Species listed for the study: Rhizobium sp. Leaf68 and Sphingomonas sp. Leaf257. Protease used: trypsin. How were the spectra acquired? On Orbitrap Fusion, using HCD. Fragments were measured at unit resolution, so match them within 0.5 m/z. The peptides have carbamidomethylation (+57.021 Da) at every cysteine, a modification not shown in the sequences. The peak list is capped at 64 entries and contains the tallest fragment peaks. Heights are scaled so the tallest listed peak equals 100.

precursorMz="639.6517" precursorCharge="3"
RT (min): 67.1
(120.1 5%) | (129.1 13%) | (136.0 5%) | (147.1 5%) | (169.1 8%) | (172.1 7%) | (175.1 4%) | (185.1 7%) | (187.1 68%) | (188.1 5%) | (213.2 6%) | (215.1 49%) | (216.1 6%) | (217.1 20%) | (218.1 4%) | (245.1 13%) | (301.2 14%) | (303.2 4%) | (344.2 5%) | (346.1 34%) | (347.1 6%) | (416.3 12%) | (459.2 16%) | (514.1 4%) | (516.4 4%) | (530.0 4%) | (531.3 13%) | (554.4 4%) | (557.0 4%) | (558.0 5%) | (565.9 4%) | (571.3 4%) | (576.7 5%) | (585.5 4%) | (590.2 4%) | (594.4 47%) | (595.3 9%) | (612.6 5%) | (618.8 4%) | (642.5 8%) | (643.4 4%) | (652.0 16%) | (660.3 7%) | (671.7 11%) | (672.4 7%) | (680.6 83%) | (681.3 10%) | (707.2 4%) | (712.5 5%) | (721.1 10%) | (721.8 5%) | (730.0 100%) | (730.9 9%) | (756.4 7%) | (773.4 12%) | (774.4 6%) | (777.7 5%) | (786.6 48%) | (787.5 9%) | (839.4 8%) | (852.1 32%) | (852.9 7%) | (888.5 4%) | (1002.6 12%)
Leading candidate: DVMLVGDGQNDLEDRLK
Probability: 99%
Formula: C79H133N23O30S; Order not fixed by the main ion series: D1-V2, R15-L16
Annotated peaks: 147.1: y1, 416.3: y3, 531.3: y4, 660.3: y5, 773.4: y6, 888.5: y7, 1002.6: y8, 565.9: y9++, 594.4: y10++, 652.0: y11++, 680.6: y12++, 730.0: y13++, 786.6: y14++, 852.1: y15++, 215.1: b2, 346.1: b3, 459.2: b4, 129.1: y1-H2O, 756.4: y6-NH3, 187.1: a2, 774.4: y6 isotope